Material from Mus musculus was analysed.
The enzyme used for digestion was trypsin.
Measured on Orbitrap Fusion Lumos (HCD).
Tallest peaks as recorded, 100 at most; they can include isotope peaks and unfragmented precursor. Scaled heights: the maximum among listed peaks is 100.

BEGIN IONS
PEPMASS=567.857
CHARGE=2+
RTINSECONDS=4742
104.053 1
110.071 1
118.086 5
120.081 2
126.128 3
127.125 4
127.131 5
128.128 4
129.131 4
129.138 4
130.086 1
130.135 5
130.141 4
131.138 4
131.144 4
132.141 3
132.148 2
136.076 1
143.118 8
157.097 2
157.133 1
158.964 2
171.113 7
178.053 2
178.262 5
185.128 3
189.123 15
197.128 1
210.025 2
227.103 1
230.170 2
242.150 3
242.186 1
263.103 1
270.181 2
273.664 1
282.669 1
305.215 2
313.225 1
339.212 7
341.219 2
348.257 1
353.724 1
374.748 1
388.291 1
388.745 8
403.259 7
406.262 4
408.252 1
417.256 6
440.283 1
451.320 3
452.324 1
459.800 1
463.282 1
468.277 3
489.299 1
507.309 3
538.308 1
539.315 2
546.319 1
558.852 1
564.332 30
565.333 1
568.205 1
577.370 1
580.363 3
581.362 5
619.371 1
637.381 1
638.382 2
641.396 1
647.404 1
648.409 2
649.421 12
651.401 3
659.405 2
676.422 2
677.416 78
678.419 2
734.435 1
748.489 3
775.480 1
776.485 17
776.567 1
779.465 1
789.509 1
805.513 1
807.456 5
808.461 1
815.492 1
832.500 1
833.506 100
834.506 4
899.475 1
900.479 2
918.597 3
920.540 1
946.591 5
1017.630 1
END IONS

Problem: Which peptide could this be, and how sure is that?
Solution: [+304.2071]-TTGLVGLAV (prob. 0.99)

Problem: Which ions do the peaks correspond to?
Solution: 833.506 [b6]; 677.416 [b4]; 564.332 [b3]; 776.485 [b5]; 189.123 [y2]; 649.421 [a4]; 171.113 [y2-H2O]; 127.131 [reporter ion]; 946.591 [b7]; 130.135 [reporter ion]; 118.086 [y1]; 406.262 [b1]; 128.128 [reporter ion]; 130.141 [reporter ion]; 129.131 [reporter ion]; 129.138 [reporter ion]; 834.506 [b6 M+1]; 131.144 [reporter ion]; 131.138 [reporter ion]; 127.125 [reporter ion]; 242.150 [internal GLA]; 126.128 [reporter ion]; 132.141 [reporter ion]; 748.489 [a5]; 507.309 [b2]; 185.128 [internal LA]; 918.597 [a7]; 305.215 [cleaved tag]; 132.148 [reporter ion]; 678.419 [b4 M+1]; 270.181 [internal GLV]; 157.097 [internal VG]; 341.219 [y4-H2O]; 659.405 [b4-H2O]; 546.319 [b3-H2O]; 157.133 [internal LA-CO]; 815.492 [b6-H2O]; 489.299 [b2-H2O]; 558.852 [precursor-H2O²⁺]; 565.333 [b3 M+1]; 805.513 [a6]; 1017.630 [b8]

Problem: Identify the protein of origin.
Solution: NADH dehydrogenase [ubiquinone] 1 alpha subcomplex subunit 5 (Ndufa5, Q9CPP6), residues 8 to 16.